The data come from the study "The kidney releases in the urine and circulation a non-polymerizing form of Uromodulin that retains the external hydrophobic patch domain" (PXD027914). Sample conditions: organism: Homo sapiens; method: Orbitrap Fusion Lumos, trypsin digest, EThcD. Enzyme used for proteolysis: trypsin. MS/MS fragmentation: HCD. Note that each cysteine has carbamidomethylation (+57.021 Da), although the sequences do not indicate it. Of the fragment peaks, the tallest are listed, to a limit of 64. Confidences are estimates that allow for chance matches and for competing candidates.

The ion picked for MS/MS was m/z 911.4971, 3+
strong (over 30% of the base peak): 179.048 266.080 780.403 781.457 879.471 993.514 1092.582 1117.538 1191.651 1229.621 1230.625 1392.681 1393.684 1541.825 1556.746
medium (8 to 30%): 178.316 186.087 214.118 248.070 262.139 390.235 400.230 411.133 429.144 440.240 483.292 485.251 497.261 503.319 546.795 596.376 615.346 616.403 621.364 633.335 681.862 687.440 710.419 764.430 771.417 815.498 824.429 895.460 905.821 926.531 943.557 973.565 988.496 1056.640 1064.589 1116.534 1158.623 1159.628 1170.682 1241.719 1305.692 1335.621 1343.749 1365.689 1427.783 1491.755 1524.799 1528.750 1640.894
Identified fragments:
262.14: y(2)
390.24: y(3)
503.32: y(4)
616.40: y(5)
687.44: y(6)
815.50: y(7)
943.56: y(8)
1056.64: y(9)
1170.68: y(10)
1241.72: y(11)
621.36: y(11)²⁺
1427.78: y(13)
1541.83: y(14)
771.42: y(14)²⁺
1640.89: y(15)
633.34: b(5)
780.40: b(6)
879.47: b(7)
440.24: b(7)²⁺
993.51: b(8)
497.26: b(8)²⁺
1092.58: b(9)
546.80: b(9)²⁺
1191.65: b(10)
1305.69: b(11)
681.86: b(12)²⁺
1491.76: b(13)
895.46: b(16)²⁺
926.53: y(8)-NH3
1524.80: y(14)-NH3
1064.59: a(9)
905.82: precursor-NH3³⁺
186.09: AN internal
214.12: VN internal
Suggested sequence: RVVYDFVNVVNGEANLQQALIKDK
Confidence: 0.99
Mods: none; Precursor error: +1.4 ppm; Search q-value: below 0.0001; Measured neutral mass: 2731.469 Da; Order taken from the database: R1-D5, D23-K24
Apparently also in the isolation window: TFVHPLEYELYYSC (2+, m/z 910.92): y(1) 179.05, y(2) 266.08, y(3) 429.14, b(4) 485.25, b(7) 824.43, b(9) 1116.53, b(10) 1229.62, b(11) 1392.68